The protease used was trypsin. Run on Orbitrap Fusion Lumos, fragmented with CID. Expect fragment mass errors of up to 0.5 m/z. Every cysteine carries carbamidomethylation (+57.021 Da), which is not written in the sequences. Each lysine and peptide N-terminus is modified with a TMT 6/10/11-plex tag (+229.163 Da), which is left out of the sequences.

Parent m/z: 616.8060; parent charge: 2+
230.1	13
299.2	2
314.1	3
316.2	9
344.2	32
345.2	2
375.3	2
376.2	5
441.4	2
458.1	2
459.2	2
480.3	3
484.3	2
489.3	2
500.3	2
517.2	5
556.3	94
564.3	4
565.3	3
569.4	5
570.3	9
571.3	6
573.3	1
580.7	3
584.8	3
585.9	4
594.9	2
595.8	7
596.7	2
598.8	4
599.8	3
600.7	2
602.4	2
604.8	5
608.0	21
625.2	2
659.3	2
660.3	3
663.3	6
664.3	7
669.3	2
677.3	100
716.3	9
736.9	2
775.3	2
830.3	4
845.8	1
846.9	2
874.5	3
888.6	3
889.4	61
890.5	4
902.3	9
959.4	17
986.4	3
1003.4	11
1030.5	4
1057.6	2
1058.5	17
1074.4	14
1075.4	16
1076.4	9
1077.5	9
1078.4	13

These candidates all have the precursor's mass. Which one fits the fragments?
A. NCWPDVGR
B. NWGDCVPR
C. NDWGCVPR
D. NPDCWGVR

D

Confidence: very high
Fragment ions: 314.1 y3-NH3, 316.2 a1, 344.2 b1, 500.3 y4-NH3, 517.2 y4, 556.3 b3, 608.0 prec-H2O²⁺, 659.3 y5-H2O, 660.3 y5-NH3, 677.3 y5, 716.3 b4, 775.3 y6-NH3, 889.4 y7, 890.5 y7+i, 902.3 b5, 959.4 b6, 1030.5 a7, 1058.5 b7